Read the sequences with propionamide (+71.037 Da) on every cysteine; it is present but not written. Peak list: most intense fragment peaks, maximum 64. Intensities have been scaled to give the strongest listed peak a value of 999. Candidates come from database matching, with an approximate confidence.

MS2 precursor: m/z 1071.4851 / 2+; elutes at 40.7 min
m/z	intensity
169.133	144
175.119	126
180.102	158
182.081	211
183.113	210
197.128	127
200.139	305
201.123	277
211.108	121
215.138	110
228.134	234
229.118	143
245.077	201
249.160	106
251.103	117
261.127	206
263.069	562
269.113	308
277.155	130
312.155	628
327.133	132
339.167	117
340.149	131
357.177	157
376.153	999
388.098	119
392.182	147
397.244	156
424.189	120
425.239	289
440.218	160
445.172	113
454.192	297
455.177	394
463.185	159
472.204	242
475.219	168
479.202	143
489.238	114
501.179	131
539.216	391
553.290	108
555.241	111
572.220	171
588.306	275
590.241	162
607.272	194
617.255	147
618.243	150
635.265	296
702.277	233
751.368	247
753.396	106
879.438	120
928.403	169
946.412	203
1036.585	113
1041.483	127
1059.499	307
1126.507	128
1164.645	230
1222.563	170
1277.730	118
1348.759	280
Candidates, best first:
- QVEDYPVDIYYLM(ox)DLSY 99%
PTMs: oxidation on M13
Elemental formula: C99H140N18O33S
Calculated monoisotopic mass: 2140.9551 Da
Matched intensity: 62%
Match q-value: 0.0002
From protein: Integrin beta-3 (ITGB3, P05106)
Position in protein: 132-148
Protein's organism: Homo sapiens
Precursor neutral mass: 2140.956 Da
Ion assignments:
182.081,y1
200.139,a2
211.108,b2-17
228.134,b2
251.103,y2-18
269.113,y2
312.155,PVD internal
339.167,b3-18
340.149,b3-17
357.177,b3
376.153,DYP internal
392.182,DIY internal
424.189,YLM(ox) internal
425.239,PVDI internal
440.218,IYY internal
454.192,b4-18
455.177,b4-17
463.185,M(ox)DLS internal
472.204,b4
475.219,DYPV internal
489.238,LM(ox)DL internal
539.216,YLM(ox)D internal
555.241,DIYY internal
588.306,PVDIY internal
607.272,a5
617.255,b5-18
618.243,b5-17
635.265,b5
751.368,PVDIYY internal
928.403,b8-18
946.412,b8
1041.483,b9-18
1059.499,b9
1222.563,b10

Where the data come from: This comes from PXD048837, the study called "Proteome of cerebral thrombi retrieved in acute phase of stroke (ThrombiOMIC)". The analysed material came from Homo sapiens. The proteins had been digested by trypsin. Acquired on Q Exactive with HCD.